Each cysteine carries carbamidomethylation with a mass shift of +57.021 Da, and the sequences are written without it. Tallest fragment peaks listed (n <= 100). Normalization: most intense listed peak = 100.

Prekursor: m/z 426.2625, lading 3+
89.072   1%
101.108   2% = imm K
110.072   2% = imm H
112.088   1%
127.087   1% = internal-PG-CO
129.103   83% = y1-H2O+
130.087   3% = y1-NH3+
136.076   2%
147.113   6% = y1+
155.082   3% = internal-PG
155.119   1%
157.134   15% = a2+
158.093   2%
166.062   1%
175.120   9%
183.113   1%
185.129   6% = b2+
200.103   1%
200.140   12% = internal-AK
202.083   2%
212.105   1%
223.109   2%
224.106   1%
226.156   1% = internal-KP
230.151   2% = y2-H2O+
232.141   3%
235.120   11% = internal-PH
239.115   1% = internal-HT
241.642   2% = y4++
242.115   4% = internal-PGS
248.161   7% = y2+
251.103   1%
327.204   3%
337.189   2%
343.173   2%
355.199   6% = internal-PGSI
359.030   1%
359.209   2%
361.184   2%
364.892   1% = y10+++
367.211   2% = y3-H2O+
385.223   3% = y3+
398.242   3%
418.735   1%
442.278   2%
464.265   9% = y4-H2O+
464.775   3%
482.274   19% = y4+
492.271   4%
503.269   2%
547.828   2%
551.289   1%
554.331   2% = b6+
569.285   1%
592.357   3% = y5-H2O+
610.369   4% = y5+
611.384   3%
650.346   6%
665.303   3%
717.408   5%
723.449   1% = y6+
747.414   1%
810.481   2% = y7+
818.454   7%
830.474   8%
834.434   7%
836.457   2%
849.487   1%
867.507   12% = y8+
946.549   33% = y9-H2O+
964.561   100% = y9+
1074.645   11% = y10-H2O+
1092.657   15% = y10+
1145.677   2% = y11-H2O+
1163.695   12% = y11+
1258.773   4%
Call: LAKPGSIKPHTK (very high)
PTMs: none; Elemental formula: C58H101N17O15; Error: -0.5 ppm; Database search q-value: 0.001; Observed mass: 1275.766 Da

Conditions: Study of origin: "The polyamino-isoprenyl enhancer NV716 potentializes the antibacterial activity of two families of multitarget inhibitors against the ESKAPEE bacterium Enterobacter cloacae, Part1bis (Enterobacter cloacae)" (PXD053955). Sample origin: Enterobacter cloacae. Sample details: strain: ATCC 23355; material: cell lysate; extract: streptavidin enrichment of click-labelled proteins. Digested with trypsin. What were the spectra measured on? Q Exactive Plus. Multiply charged fragments may be listed at their singly charged m/z, since the data were charge-deconvoluted.